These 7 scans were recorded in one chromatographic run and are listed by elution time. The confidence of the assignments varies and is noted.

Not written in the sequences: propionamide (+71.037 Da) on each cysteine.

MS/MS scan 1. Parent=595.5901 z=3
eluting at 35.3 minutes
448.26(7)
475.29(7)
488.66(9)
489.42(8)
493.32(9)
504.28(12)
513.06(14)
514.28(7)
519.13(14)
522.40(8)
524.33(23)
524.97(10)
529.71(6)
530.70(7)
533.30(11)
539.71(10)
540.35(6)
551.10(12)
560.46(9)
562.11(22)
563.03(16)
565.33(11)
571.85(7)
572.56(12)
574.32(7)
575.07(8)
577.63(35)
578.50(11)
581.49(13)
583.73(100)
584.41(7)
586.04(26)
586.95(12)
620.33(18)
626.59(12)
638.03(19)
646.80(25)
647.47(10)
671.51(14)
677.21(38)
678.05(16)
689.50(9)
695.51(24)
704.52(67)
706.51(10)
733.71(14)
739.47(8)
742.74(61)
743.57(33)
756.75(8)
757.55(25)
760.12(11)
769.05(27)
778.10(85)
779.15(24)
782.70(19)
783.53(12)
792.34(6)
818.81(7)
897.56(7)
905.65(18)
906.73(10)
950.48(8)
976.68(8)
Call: N[+0.9840]DFDLTKGDGTSNEDR [tentative]
Interpreted peaks: 504.28: b9(2+); 530.70: y10-H2O(2+); 533.30: y4; 539.71: y10(2+); 574.32: b11-H2O(2+); 583.73: b11(2+); 620.33: y5; 646.80: y12(2+); 704.52: y13(2+); 778.10: y14(2+) or y7; 950.48: y9

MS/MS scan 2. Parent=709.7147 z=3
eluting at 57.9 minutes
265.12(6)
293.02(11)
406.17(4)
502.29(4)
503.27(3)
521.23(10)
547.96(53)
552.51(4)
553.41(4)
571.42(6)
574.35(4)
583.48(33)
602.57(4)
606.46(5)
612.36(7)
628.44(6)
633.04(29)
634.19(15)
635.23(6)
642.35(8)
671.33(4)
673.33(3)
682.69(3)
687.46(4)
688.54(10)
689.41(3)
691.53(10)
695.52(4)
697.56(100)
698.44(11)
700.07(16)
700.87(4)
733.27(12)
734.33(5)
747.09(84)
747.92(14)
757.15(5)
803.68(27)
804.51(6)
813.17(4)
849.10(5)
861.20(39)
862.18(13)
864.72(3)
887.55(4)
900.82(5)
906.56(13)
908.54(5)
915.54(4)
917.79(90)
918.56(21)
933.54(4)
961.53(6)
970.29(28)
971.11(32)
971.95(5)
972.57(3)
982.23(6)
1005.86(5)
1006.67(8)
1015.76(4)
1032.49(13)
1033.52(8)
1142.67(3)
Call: YELDLVEVAPQVKPPVCR as its M+1 isotope [firm]
Interpreted peaks: 265.12: a2; 293.02: b2; 406.17: b3; 521.23: b4; 547.96: y9(2+); 583.48: y10(2+); 633.04: y11(2+); 642.35: y5; 688.54: y12-H2O(2+); 697.56: y12(2+); 733.27: b6; 734.33: b6 isotope; 747.09: y13(2+); 803.68: y14(2+); 861.20: y15(2+); 917.79: y16(2+); 961.53: b8; 1032.49: b9; 1033.52: b9 isotope

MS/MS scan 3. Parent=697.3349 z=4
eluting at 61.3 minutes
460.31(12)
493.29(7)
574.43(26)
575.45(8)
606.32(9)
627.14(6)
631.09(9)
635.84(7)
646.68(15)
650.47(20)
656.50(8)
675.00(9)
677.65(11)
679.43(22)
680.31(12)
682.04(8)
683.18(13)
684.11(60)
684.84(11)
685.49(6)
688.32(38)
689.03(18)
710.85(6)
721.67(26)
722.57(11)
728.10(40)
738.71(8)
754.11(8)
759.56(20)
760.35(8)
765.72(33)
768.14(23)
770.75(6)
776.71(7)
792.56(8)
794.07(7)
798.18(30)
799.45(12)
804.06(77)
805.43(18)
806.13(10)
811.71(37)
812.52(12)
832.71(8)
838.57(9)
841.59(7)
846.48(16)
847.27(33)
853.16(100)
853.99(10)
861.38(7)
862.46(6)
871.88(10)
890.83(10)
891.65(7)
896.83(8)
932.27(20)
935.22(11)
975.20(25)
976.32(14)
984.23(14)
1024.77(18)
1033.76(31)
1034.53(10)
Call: N[+0.9840]DFDLTKGDGTSNEDRISVFNSVVR [fair]; alternatively NDFDLTKGDGTSN[+0.9840]EDRISVFNSVVR [speculative]
Interpreted peaks (best match): 460.31: y4; 493.29: b4; 574.43: y5; 575.45: y5 isotope; 606.32: b5; 684.11: b13(2+); 710.85: y12(2+); 728.10: y20(3+); 765.72: y21(3+); 768.14: y13(2+); 804.06: y22(3+); 806.13: b15(2+); 811.71: y14(2+); 853.16: y23(3+) or y15-H2O(2+); 984.23: b18(2+); 1033.76: b19(2+)

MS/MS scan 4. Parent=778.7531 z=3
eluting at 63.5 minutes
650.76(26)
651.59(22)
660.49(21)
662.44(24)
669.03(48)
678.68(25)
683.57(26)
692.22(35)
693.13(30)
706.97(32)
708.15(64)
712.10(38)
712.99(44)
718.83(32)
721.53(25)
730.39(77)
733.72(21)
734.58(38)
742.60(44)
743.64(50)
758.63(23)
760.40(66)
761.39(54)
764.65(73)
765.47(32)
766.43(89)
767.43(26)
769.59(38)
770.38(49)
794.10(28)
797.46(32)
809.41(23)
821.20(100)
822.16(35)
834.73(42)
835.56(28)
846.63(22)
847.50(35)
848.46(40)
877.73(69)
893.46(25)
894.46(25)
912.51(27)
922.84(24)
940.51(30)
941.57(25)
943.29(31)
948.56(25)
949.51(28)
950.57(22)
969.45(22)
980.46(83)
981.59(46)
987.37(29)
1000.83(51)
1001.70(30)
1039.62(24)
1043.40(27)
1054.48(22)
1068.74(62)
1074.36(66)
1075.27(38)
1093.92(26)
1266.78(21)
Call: GKFDMIIINPAAYTHTSIAIR as its M+2 isotope [fair]; alternatively GKFDMIIIN[+0.9840]PAAYTHTSIAIR as its M+1 isotope [speculative]
Interpreted peaks (best match): 650.76: y12(2+); 660.49: y6; 692.22: b6; 708.15: y13(2+); 764.65: y14(2+); 797.46: y7; 821.20: y15(2+); 877.73: y16(2+); 943.29: y17(2+); 987.37: b18(2+); 1000.83: y18(2+); 1074.36: y19(2+)

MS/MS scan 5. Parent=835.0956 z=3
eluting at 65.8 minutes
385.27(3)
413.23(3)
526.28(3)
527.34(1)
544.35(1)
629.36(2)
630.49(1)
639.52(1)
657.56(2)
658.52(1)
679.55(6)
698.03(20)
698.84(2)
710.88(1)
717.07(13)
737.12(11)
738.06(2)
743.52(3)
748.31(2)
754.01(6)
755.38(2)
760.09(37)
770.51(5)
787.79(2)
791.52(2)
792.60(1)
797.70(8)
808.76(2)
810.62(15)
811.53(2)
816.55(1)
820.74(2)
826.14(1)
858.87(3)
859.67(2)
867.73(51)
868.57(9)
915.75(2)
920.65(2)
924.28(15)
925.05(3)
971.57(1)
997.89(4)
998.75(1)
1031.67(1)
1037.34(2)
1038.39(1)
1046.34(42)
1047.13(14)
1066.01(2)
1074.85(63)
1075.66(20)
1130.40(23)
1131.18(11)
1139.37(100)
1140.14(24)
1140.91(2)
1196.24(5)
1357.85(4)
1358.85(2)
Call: IIEGPFLNFN[+0.9840]GSIEEVNPEKQK [good]
Interpreted peaks: 413.23: b4; 679.55: y12(2+); 698.03: y18(3+); 717.07: y19(3+); 737.12: y13(2+); 743.52: y6; 760.09: y20(3+); 770.51: b7; 797.70: y21(3+); 810.62: y14(2+); 867.73: y15(2+); 924.28: y16(2+); 997.89: y17(2+); 1046.34: y18(2+); 1074.85: y19(2+); 1130.40: y20-H2O(2+) or y20-NH3(2+); 1139.37: y20(2+); 1357.85: y12; 1358.85: y12 isotope

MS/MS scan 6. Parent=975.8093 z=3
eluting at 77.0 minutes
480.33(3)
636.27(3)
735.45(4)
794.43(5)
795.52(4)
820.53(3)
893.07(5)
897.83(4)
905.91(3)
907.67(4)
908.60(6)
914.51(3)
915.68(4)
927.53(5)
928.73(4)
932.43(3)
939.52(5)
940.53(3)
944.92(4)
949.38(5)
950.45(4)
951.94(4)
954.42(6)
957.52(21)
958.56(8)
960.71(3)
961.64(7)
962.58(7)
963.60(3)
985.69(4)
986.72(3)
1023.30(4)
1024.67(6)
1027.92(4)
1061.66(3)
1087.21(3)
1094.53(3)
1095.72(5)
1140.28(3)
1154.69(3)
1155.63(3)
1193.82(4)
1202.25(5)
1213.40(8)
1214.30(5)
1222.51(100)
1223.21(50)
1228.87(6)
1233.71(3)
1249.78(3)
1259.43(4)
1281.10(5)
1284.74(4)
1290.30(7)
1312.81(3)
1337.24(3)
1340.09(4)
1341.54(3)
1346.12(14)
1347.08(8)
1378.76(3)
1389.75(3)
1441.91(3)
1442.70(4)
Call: SM[+15.9949]SFSTDVTAFKEVEGMVNLVLDNFK as its M+1 isotope [good]
Interpreted peaks: 636.27: y5; 735.45: y6; 954.42: b9-H2O; 1061.66: y9; 1249.78: y11; 1346.12: y24(2+); 1378.76: y12; 1389.75: b25(2+)

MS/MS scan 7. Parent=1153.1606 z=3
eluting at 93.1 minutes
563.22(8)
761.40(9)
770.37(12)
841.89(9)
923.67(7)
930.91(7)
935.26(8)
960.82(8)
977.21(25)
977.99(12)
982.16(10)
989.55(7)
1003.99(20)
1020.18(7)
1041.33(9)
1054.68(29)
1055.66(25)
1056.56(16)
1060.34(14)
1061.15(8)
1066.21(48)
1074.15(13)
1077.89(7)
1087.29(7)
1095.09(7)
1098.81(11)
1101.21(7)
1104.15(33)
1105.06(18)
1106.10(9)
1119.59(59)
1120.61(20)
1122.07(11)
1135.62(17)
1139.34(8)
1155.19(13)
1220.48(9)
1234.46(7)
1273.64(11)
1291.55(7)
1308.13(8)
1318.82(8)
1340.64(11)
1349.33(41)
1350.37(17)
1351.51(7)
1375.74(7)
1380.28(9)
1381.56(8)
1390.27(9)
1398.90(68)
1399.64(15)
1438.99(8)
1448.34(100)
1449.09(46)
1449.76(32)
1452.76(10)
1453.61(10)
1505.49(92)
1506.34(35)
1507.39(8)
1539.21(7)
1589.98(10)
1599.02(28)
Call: YPGEHN[+0.9840]AGSFDLYSLGKDGVEGGDDDVVNWDE [speculative]
Interpreted peaks: 563.22: y4; 770.37: b14(2+) or b7; 977.21: b18(2+); 1054.68: b20(2+); 1066.21: b30(3+) or y30(3+); 1098.81: y31(3+); 1104.15: b31(3+); 1119.59: b21(2+); 1220.48: y11; 1234.46: b24(2+); 1291.55: b25(2+); 1349.33: y12; 1350.37: y12 isotope; 1380.28: y26(2+); 1398.90: b27(2+); 1438.99: b28-H2O(2+); 1448.34: y13 or b28(2+); 1505.49: y14; 1506.34: y14 isotope; 1599.02: y30(2+)

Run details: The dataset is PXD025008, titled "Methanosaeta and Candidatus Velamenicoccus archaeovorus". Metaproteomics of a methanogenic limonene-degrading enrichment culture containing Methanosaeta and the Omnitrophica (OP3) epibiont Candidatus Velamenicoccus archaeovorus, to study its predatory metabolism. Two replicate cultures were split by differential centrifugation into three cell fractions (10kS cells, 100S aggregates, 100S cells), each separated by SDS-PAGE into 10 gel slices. Experimental condition: run type: fraction series; organism: Methanosaeta and Candidatus Velamenicoccus archaeovorus (enrichment culture); material: cells; medium: methanogenic medium with limonene as carbon source; extract: 10 000 S pellet (10kS cells); fraction: gel slice 10. For digestion, trypsin was used. Instrument: LTQ Orbitrap Velos; fragmentation: CID. MS2 resolution: low (0.5 m/z tolerance).